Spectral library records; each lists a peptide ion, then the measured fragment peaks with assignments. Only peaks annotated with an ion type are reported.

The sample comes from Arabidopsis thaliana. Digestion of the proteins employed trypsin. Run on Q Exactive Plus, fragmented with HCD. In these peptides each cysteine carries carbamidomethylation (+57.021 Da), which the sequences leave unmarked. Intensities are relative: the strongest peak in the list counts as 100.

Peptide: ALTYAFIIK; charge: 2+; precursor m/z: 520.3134
120.08   20 [immonium F],
129.10   16 [y1-H2O],
130.09   13 [y1-NH3],
136.08   14 [immonium Y],
147.11   22 [y1],
157.13   100 [a2],
185.13   25 [b2],
187.14   3 [int. LT-CO],
191.12   4 [int. AF-CO],
197.13   3 [int. LT-H2O],
199.18   5 [int. II-CO],
207.11   2 [int. YA-CO],
215.14   6 [int. LT],
219.11   14 [int. AF],
227.17   2 [int. II],
233.16   8 [int. FI-CO],
235.11   10 [int. YA],
237.12   28 [int. TY-CO],
242.19   4 [y2-H2O],
247.11   4 [int. TY-H2O],
260.20   21 [y2],
261.16   7 [int. FI],
265.12   19 [int. TY],
268.17   4 [b3-H2O],
286.18   3 [b3],
318.14   4 [int. TYA-H2O],
332.20   16 [int. AFI],
336.15   36 [int. TYA],
373.28   9 [y3],
382.18   16 [int. YAF],
431.23   2 [b4-H2O],
449.24   2 [b4],
483.22   16 [int. TYAF],
495.26   4 [int. YAFI],
502.26   3 [b5-H2O],
591.39   17 [y5],
649.33   5 [b6-H2O],
754.45   9 [y6],
762.42   2 [b7-H2O],
855.50   10 [y7]
P(correct): 99%

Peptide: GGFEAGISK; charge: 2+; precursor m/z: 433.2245
102.06   3 [immonium E],
115.05   4 [b2],
120.08   100 [immonium F],
129.10   12 [y1-H2O],
130.09   5 [y1-NH3],
143.12   4 [int. GI-CO],
147.11   9 [y1],
171.11   2 [int. GI],
173.13   2 [int. IS-CO],
177.10   9 [int. GF-CO],
201.12   2 [int. IS],
205.10   3 [int. GF],
216.13   7 [y2-H2O],
234.14   27 [y2],
242.15   2 [int. AGI],
249.12   8 [int. FE-CO],
258.11   5 [int. EAG],
258.15   2 [int. GIS],
262.12   2 [b3],
277.12   6 [int. FE],
329.18   1 [int. AGIS],
347.23   2 [y3],
404.25   8 [y4],
457.28   1 [y5-H2O],
475.29   18 [y5],
586.32   8 [y6-H2O],
604.33   12 [y6]
P(correct): 99%

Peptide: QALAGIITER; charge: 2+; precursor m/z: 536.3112
101.07   23 [a1],
129.07   8 [int. AG],
157.13   10 [int. AL-CO],
158.09   7 [y1-NH3],
172.11   36 [a2],
175.12   57 [y1],
182.09   81 [b2-H2O],
183.08   11 [b2-NH3],
185.13   7 [int. AL],
200.10   31 [b2],
231.10   8 [int. TE],
242.15   20 [int. LAG],
287.13   8 [y2-NH3],
295.18   20 [b3-H2O],
296.16   46 [b3-NH3],
304.16   7 [y2],
313.19   26 [b3],
355.23   7 [int. LAGI],
366.21   8 [b4-H2O],
367.20   15 [b4-NH3],
388.18   16 [y3-NH3],
405.21   25 [y3],
423.23   8 [b5-H2O],
424.22   13 [b5-NH3],
501.27   7 [y4-NH3],
518.29   51 [y4],
527.31   16 [parent-H2O^2],
631.38   17 [y5],
688.40   100 [y6],
759.44   92 [y7],
872.52   72 [y8],
943.56   14 [y9]
P(correct): 99%